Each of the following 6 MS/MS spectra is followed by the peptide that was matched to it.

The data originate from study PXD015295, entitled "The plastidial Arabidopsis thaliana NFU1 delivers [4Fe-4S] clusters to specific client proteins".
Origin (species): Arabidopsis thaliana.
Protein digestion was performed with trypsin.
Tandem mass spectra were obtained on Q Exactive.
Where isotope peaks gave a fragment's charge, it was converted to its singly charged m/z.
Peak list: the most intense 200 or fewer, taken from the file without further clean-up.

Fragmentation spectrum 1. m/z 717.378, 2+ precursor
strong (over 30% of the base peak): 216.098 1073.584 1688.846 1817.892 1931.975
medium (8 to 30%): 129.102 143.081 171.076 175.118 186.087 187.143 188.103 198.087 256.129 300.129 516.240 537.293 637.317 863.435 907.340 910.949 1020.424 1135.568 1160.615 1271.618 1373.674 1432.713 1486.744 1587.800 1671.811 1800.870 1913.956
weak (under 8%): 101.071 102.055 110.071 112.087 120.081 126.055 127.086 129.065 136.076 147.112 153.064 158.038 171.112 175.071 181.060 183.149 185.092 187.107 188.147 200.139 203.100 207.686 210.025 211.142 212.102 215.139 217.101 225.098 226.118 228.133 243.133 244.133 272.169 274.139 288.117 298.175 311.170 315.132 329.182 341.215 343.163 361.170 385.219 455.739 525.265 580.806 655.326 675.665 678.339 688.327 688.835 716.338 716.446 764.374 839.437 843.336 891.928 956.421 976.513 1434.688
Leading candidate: SSVSPLVQSEVSSK [probable]
Annotation: 101.07: imm Q; 102.06: imm E; 129.10: y1-H2O; 147.11: y1; 175.07: b2; 256.13: b3-H2O; 274.14: b3; 343.16: b4-H2O; 361.17: b4; 537.29: y10++; 580.81: y11++; 764.37: y7; 863.44: y8; 1073.58: y10; 1160.62: y11

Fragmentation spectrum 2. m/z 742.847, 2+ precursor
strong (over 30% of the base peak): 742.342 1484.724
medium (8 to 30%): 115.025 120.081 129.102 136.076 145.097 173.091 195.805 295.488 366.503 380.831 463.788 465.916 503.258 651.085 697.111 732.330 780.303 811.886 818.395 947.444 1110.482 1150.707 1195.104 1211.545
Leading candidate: TATTYESVEGGQNK [probable]
Annotation: 129.10: y1-H2O; 136.08: imm Y; 145.10: a2; 173.09: b2; 503.26: y5; 818.40: y8; 947.44: y9; 1110.48: y10; 1211.55: y11

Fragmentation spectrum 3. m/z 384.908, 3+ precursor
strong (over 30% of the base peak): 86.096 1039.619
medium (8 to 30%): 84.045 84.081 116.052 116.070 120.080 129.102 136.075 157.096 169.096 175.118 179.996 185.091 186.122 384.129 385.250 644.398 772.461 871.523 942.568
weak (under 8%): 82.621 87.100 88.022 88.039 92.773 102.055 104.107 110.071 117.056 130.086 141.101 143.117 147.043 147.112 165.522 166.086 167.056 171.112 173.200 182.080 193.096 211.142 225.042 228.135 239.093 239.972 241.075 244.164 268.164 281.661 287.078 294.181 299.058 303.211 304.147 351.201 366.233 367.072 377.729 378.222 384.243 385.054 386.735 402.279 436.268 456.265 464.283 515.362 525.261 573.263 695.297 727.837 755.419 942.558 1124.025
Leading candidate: IPAVQELVRK [secure]
Annotation: 84.05: imm E-H2O; 84.08: imm K-NH3; 86.10: imm L/I; 87.10: imm L/I 13C; 102.06: imm E; 129.10: y1-H2O; 130.09: y1-NH3; 141.10: PA-CO internal; 143.12: AV-CO internal; 147.11: y1; 169.10: PA internal; 171.11: AV internal; 211.14: b2; 268.16: PAV internal; 303.21: y2; 377.73: y6-H2O++; 378.22: y6-NH3++; 386.74: y6++; 402.28: y3; 436.27: y7++; 515.36: y4; 525.26: PAVQE internal; 644.40: y5; 772.46: y6; 871.52: y7; 942.57: y8; 1039.62: y9

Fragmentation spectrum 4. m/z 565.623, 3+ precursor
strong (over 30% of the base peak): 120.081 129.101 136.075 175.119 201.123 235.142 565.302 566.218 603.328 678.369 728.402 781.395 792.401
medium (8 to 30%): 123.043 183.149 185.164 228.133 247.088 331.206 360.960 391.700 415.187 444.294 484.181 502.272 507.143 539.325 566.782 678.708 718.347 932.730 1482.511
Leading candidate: YVLDQQGVGGSM(ox)IGVR [probable]
Annotation: 136.08: imm Y; 175.12: y1; 235.14: a2; 331.21: y3; 444.29: y4; 678.37: y6; 718.35: y7-NH3; 728.40: y8-CH4SO; 792.40: y8

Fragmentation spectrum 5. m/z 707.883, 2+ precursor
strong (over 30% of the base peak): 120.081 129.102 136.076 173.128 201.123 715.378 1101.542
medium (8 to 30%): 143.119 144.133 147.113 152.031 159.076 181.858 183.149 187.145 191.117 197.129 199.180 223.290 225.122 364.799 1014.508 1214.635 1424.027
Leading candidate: SIISGELPVGWEK [probable]
Annotation: 129.10: y1-H2O; 147.11: y1; 173.13: a2; 197.13: PV internal; 201.12: b2; 715.38: y6; 1014.51: y9; 1101.54: y10; 1214.64: y11

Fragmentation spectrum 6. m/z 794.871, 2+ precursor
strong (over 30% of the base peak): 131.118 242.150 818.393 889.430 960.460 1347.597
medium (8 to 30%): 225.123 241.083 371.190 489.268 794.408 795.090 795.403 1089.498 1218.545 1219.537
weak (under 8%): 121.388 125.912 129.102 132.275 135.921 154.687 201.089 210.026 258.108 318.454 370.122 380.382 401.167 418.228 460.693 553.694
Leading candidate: LQEEEAAEEAAEAAK [secure]
Annotation: 129.10: y1-H2O; 201.09: EA internal; 225.12: b2-NH3; 242.15: b2; 258.11: QE internal; 371.19: b3; 401.17: EEAA internal; 418.23: y4; 489.27: y5; 818.39: y8; 889.43: y9; 960.46: y10; 1089.50: y11; 1218.55: y12; 1347.60: y13